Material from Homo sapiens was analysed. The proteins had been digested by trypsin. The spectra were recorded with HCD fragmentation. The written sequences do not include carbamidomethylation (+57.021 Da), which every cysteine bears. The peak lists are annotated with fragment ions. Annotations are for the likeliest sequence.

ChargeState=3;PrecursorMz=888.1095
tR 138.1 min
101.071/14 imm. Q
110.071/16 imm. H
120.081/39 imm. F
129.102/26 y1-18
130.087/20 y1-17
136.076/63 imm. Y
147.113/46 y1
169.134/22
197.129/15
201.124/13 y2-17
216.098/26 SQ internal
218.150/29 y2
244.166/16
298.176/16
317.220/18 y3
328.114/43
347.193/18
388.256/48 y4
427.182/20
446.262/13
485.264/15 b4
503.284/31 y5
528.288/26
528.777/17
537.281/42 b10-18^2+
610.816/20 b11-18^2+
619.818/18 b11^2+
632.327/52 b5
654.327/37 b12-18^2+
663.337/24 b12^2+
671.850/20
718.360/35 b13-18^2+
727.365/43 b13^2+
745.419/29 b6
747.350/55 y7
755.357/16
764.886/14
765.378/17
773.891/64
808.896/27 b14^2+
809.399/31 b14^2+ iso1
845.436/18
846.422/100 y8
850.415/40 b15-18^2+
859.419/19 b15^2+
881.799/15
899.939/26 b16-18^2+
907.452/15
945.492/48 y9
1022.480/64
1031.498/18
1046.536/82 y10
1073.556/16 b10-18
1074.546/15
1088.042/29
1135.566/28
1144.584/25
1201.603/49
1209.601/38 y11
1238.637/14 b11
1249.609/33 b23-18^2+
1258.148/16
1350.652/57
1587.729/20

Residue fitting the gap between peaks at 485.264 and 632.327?
A difference of 147.063 is observed; it matches phenylalanine (F), residue mass 147.068.

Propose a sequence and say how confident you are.
PIHHFLGTSTFSQYTVVDEN[+0.9840]AVAK
Assignment confidence: 0.99
Not ruled out: none in contention

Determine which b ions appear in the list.
b4, b5, b6, b11, b12, b13, b14 and b15.

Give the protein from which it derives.
All-trans-retinol dehydrogenase [NAD(+)] ADH1B (ADH1B, P00325), residues 137 to 160.

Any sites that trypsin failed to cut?
None present.